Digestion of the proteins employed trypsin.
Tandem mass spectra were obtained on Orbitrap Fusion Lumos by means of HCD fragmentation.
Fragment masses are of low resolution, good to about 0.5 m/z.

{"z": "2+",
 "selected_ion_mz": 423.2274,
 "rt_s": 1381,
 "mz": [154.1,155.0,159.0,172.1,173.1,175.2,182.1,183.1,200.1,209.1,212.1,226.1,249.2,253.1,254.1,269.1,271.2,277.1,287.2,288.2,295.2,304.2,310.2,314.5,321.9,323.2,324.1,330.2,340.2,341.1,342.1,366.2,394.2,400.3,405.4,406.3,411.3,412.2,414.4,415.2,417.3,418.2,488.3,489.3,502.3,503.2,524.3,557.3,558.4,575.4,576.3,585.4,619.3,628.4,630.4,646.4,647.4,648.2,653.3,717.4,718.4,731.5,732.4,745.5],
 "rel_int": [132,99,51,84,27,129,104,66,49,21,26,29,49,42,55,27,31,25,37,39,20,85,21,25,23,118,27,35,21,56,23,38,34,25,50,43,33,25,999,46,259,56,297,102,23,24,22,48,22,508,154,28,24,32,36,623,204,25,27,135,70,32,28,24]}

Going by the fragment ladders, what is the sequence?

For precursor m/z 423.2274 and charge 2+: neutral mass 844.440 Da.

y ladder, starting at 19.018 for water plus a proton, read from the C-terminus:
y1 175.2: +156.2 = R
y2 304.2: +129.0 = E
y3 417.3: +113.1 = L/I
y4 488.3: +71.0 = A
y5 575.4: +87.1 = S
y6 646.4: +71.0 = A
y7 717.4: +71.0 = A
Going from the last y ion to the whole peptide (MH+): 128.0 = K/Q

Take a proton (1.007) as the start and read the b series from the N-terminus:
b2 200.1: +199.1 = a gap, perhaps A + K/Q
b3 271.2: +71.1 = A

The match is the peptide QAASALER. Its calculated mass is 844.440 Da. The ladders do not distinguish L from I or K from Q.

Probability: 99%
Annotated peaks: 175.2 [y1+]; 304.2 [y2+]; 417.3 [y3+]; 488.3 [y4+]; 575.4 [y5+]; 646.4 [y6+]; 717.4 [y7+]; 200.1 [b2+]; 271.2 [b3+]; 287.2 [y2-NH3+]; 400.3 [y3-NH3+]; 557.3 [y5-H2O+]; 628.4 [y6-H2O+]; 182.1 [b2-H2O+]; 253.1 [b3-H2O+]; 254.1 [b3-NH3+]; 340.2 [b4-H2O+]; 411.3 [b5-H2O+]; 524.3 [b6-H2O+]; 653.3 [b7-H2O+]; 172.1 [a2+]; 330.2 [a4+]; 414.4 [p-H2O++]; 418.2 [y3+ iso1]; 489.3 [y4+ iso1]; 576.3 [y5+ iso1]; 647.4 [y6+ iso1]; 718.4 [y7+ iso1]